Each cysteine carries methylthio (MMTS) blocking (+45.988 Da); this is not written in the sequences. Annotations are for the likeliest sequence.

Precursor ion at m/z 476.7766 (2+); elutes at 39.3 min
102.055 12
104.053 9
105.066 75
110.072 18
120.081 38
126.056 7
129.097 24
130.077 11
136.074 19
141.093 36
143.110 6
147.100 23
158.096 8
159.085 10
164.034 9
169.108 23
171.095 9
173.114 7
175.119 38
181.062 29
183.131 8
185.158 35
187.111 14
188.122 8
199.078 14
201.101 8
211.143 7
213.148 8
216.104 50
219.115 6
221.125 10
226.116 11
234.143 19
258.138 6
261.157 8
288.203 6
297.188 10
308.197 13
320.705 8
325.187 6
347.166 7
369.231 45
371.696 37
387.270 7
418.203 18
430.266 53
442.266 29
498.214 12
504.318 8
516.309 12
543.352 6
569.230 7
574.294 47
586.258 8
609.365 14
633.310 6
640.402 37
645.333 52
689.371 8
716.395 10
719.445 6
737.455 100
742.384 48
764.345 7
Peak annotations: 234.143 [y(2) +SK], 430.266 [y(4) +PV], 543.352 [y(5) +L], 640.402 [y(6) +P], 320.705 [y(6)^2], 737.455 [y(7) +P], 369.231 [y(7)^2], 719.445 [y(7)-H2O], 308.197 [internal PPL], 504.318 [internal PPLPV]
Candidates: {"SQPPLPVSK": 0.98}
Mods: none | Precursor mass error: -0.3 ppm | Bond coverage: 5 of 8 | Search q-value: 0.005 | Precursor neutral mass: 951.539 Da
Looks chimeric with: LVPAGVAGDR (2+), giving 175.119 [y(1)], 347.166 [y(3)], 418.203 [y(4)], 574.294 [y(6)], 645.333 [y(7)], 742.384 [y(8)]

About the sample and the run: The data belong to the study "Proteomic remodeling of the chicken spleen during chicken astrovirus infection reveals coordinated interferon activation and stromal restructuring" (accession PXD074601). Biological source: Gallus gallus. The study asks how chicken astrovirus infection, linked to white chick syndrome, changes the spleen proteome. Twenty-one-day-old specific-pathogen-free White Leghorn chickens were orally infected with the virus or given PBS, and spleens taken 4 days later were compared by label-free quantitative proteomics and integrated with earlier RNA-seq data. The sample: strain: specific-pathogen-free White Leghorn; material: spleen; time: 4 days post-infection. Proteins were cut into peptides with trypsin. Source instrument: Q Exactive.